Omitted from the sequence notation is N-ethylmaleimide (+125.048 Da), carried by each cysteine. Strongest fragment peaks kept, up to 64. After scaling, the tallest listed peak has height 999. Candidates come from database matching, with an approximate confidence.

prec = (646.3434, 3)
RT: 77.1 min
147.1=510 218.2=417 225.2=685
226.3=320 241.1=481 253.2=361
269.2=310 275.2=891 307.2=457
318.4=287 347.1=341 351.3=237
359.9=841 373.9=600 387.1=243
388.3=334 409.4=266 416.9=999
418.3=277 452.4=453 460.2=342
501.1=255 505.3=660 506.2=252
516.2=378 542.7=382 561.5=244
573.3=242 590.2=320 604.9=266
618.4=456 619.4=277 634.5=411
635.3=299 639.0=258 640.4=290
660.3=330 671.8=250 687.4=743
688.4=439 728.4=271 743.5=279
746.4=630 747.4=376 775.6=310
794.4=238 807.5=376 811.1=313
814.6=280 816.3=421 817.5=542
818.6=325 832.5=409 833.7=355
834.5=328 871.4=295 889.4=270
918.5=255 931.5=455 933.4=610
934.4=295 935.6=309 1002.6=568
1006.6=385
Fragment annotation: y1+ +K at 147.1; y2+ +A at 218.2; y3+ +E at 347.1; y4+ +I at 460.2; y5+ +L at 573.3; y6+ +S at 660.3; y7+ +M[Oxidation] at 807.5; y8+ +Q at 935.6; y9+ +A at 1006.6; b2+ +[Delta:H(2)C(2)]-IL at 253.2; b6++ at 359.9; b7+ +N at 832.5; b7++ at 416.9; b8+ +V at 931.5; b9+ +A at 1002.6; a2+ at 225.2; precursor-H2O+++ at 640.4
Peptide: [Delta:H(2)C(2)]-ILEAHQNVAQM[Oxidation]SLIEAK, probable
Modified residues: an acetaldehyde adduct on the N-terminus and oxidation on M11
Calculated mass: 1936.0088 Da
Precursor error: -0.2 ppm
Explained intensity: 31%
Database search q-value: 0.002

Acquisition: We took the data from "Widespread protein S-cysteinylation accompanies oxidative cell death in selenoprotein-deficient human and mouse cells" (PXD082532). Species listed for the study: Homo sapiens and Mus musculus. Experimental condition: extract: in-gel tryptic digest. Digestion: trypsin. Fragment spectra were generated by HCD and measured on Orbitrap Fusion Lumos. Expect fragment mass errors of up to 0.5 m/z.